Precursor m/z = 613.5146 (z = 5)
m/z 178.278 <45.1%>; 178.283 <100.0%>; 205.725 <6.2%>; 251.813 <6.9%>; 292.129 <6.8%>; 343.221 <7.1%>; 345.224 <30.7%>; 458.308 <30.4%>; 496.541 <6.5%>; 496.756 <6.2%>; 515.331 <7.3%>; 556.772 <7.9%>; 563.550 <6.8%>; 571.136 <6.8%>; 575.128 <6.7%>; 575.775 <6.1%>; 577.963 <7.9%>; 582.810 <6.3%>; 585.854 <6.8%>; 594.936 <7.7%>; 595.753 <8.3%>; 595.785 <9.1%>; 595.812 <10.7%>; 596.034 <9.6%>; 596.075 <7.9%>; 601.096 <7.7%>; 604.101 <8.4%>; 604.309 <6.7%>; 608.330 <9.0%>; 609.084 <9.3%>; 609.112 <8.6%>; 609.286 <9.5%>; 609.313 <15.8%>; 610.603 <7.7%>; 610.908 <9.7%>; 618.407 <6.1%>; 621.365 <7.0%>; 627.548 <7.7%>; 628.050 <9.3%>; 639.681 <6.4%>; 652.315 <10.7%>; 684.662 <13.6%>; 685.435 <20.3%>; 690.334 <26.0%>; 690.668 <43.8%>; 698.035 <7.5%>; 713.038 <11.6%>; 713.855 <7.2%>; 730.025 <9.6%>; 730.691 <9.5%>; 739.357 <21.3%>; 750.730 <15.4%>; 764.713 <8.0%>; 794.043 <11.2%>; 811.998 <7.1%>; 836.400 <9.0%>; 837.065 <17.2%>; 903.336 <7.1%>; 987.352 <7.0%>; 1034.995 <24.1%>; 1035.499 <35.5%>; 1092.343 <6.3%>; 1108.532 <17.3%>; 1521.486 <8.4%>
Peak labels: y3 +GLR = 345.224; y4 +L = 458.308; y7 +AGV = 685.435; y7^2 = 343.221; b19^2 = 1034.995; b19^3 = 690.334; b20^2 +F = 1108.532; b20^3 = 739.357; b23^3 +YAG = 836.400; int. YAG = 292.129; b19^3+i = 690.668; b19^2+i = 1035.499
Peptide: TM(ox)GIHHITAIVGHPQENTDFYAGVLGLR
P(correct): 0.90
Competing matches: none close
PTMs: oxidation on M2
Bonds covered: 6 of 27
Taxon: Bacillus subtilis
Neutral mass: 3062.537 Da
Order not fixed by the main ion series: T1-D19, A22-G23, G26-R28

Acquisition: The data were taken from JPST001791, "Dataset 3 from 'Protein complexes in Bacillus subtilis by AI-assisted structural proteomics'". Sample source (organism): Bacillus subtilis subsp. subtilis str. 168. In-cell crosslinking mass spectrometry with the cleavable crosslinker DSSO was used to map protein-protein interactions in Bacillus subtilis. For this dataset the soluble proteome of crosslinked cells was separated by protein size exclusion chromatography into pools, each digested, with crosslinked peptides enriched and fractionated by cation exchange and peptide size exclusion chromatography before LC-MS; results were used to validate AlphaFold-Multimer models. Experimental condition: strain: 168; material: cells, soluble proteome; treatment: in-cell crosslinking with DSSO; extract: crosslinked peptides enriched by cation exchange and size exclusion chromatography. Cleavage enzyme: trypsin. Mass spectrometer: Orbitrap Fusion Lumos.